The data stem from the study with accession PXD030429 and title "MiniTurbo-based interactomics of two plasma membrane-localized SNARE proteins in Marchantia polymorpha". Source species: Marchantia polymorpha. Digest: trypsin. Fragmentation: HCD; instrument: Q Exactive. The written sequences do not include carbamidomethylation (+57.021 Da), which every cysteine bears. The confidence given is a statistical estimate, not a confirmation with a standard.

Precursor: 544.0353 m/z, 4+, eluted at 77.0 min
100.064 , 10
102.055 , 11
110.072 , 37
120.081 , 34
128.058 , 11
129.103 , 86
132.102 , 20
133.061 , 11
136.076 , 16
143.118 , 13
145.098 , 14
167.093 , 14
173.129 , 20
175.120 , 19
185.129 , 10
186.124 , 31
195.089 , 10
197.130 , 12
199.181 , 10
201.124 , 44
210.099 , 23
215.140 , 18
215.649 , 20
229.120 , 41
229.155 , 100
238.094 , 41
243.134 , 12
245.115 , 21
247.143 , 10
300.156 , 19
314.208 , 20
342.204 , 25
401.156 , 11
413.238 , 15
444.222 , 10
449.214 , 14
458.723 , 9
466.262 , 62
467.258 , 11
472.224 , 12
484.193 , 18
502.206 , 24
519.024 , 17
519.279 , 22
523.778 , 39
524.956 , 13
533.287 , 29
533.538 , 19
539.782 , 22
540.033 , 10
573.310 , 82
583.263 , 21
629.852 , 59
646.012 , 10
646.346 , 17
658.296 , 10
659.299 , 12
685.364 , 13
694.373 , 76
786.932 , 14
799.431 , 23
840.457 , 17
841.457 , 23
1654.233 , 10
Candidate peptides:
- (+43.01)-GHYTVGKEIVDLCLDRVR: 85%
- none of these: 15%
Molecular formula: C93H153N29O29S
Monoisotopic mass: 2172.1110 Da
Precursor error: +0.5 ppm
Bonds covered: 12 of 17
Neutral mass: 2172.112 Da
Marked peaks: 175.120 -> y1, 215.649 -> y3 2+, 466.262 -> y7 2+, 523.778 -> y8 2+, 573.310 -> y9 2+, 629.852 -> y10 2+, 694.373 -> y11 2+, 786.932 -> y13 2+, 524.956 -> y13 3+, 646.012 -> y16 3+, 238.094 -> b2, 401.156 -> b3, 502.206 -> b4, 658.296 -> b6, 685.364 -> y11-H2O 2+, 484.193 -> b4-H2O, 583.263 -> b5-H2O, 449.214 -> b8-H2O 2+, 210.099 -> a2, 539.782 -> precursor-NH3 4+, 173.129 -> int(TV-CO), 186.124 -> int(GK), 201.124 -> int(TV), 215.140 -> int(EI-CO), 229.120 -> int(DL), 243.134 -> int(EI), 342.204 -> int(EIV), 102.055 -> imm. E, 110.072 -> imm. H, 136.076 -> imm. Y, 540.033 -> precursor-NH3 4+ M+1, 646.346 -> y16 3+ M+1